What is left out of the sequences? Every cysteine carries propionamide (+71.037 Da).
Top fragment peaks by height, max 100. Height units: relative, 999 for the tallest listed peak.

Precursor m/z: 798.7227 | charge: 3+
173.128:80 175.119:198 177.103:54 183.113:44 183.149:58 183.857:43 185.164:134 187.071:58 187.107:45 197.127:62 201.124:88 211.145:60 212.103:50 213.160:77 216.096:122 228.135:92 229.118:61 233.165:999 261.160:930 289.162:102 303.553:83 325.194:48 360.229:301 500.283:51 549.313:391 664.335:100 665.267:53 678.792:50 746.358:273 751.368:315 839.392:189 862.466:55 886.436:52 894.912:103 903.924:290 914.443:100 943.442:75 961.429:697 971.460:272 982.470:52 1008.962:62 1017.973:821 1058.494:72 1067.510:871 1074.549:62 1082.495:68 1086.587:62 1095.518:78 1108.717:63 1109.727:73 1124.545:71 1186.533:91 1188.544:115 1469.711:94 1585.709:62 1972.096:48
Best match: FLVLDEADGLLSQGYSDFINR, carrying a sodium ion in place of a proton (+21.982 Da) at an undetermined site
Certainty: high
Alternatives: none
Protein match: ATP-dependent RNA helicase DDX1 (DDX1, Q0IIK5)
Species: Bos taurus
Measured neutral mass: 2393.146 Da
Fragment assignments: 233.165 = a(2), 261.160 = b(2), 1067.510 = y(19)++, 1017.973 = y(18)++, 961.429 = y(17)++, 549.313 = y(4), 751.368 = y(6), 360.229 = b(3), 903.924 = y(16)++, 971.460 = y(8), 175.119 = y(1), 839.392 = y(15)++, 185.164 = int(LV-CO), 216.096 = int(SQ), 894.912 = y(16)-H2O++, 289.162 = y(2), 664.335 = y(5), 914.443 = y(7), 1469.711 = y(13), 228.135 = int(IN), 1186.533 = y(10), 201.124 = int(LS), 173.128 = int(LS-CO), 1095.518 = b(10), 213.160 = int(LV), 1058.494 = y(19)-H2O++, 1082.495 = y(9)-NH3, 1008.962 = y(18)-H2O++, 229.118 = int(LD), 183.113 = int(LS-H2O)

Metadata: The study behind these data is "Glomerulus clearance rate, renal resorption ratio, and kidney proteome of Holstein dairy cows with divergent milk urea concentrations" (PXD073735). Sampled organism(s): Bos taurus. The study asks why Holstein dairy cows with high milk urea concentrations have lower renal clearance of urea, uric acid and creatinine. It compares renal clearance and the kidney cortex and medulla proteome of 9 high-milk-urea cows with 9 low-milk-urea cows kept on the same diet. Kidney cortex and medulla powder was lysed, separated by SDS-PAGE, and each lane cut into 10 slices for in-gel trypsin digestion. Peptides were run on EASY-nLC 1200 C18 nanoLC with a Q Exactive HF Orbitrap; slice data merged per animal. Sample details: strain: German Holstein; material: kidney cortex and medulla; medium: total mixed ration, 15% crude protein. Proteolysis was carried out with trypsin. The spectra were recorded on Q Exactive HF.